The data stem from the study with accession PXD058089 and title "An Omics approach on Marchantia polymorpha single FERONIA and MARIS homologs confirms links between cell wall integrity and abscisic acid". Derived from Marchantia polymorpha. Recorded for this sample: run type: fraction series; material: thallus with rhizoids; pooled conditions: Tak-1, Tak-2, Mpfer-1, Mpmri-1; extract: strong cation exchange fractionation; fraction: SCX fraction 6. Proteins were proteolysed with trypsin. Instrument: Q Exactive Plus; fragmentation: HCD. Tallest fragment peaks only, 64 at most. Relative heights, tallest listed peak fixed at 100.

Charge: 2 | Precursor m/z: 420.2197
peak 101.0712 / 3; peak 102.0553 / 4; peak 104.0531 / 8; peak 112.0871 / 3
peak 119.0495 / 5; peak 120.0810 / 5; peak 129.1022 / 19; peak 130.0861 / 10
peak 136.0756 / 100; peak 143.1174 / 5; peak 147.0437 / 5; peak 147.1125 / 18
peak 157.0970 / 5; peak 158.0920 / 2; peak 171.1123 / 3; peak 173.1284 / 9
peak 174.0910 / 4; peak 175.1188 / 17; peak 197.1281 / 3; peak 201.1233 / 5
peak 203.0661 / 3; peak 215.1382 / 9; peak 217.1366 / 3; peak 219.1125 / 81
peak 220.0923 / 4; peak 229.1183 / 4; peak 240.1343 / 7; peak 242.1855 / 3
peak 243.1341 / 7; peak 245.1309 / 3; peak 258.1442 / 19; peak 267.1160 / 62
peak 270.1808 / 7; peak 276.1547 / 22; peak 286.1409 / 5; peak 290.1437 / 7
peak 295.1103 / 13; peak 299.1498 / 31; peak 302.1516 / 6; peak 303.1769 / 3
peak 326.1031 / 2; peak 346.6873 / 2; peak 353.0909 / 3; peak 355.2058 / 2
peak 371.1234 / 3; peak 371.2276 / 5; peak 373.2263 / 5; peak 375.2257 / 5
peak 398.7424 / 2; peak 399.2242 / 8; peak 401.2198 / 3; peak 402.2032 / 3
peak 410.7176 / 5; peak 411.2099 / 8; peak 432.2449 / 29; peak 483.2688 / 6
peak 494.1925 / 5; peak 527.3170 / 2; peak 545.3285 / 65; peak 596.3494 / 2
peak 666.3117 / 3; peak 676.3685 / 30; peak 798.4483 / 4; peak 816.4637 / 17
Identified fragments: y1 at 147.1125; y2 at 276.1547; y3 at 375.2257; y4 at 432.2449; y5 at 545.3285; y6 at 676.3685; b2 at 295.1103; y1-H2O at 129.1022; y1-NH3 at 130.0861; y2-H2O at 258.1442; y5-H2O at 527.3170; a2 at 267.1160; precursor-H2O^2+ at 411.2099; internal LG-CO at 143.1174; internal GV at 157.0970; internal LG at 171.1123; internal VE-CO at 201.1233; internal ML-CO at 217.1366; internal VE at 229.1183; internal ML at 245.1309; internal LGV at 270.1808; internal GVE at 286.1409; internal MLG at 302.1516; internal LGVE at 399.2242; internal MLGV at 401.2198; imm E at 102.0553; imm M at 104.0531; imm Y at 136.0756
Top candidate: YMLGVEK (prob. 99%)
PTMs: none | Elemental formula: C38H62N8O11S | Theoretical neutral mass: 838.4259 Da | Backbone bonds with an ion: 6 of 6 | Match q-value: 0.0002 | From protein: Isocitrate lyase (Mp_6g10540, A0AAF6BQL9) | Protein's organism: Marchantia polymorpha | Observed mass: 838.425 Da